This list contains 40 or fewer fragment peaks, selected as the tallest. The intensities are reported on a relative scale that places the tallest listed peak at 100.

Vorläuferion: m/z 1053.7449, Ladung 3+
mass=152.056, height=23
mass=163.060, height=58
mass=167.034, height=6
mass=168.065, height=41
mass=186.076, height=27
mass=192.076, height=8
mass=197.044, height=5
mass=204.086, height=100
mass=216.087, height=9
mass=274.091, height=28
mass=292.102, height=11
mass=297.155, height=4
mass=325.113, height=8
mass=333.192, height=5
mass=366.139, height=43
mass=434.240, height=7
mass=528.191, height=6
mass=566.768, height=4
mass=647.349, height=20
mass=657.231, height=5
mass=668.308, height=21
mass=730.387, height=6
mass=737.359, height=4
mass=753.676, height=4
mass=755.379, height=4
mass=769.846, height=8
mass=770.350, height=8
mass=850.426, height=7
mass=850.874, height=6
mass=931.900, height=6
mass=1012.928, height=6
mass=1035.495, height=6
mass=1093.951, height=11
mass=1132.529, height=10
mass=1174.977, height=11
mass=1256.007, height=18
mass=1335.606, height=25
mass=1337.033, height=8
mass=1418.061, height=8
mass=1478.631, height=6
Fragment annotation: no assignments
Candidate: unknown
Measured neutral mass: 3158.213 Da

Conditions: Protein cleavage by trypsin. The fragmentation method was HCD.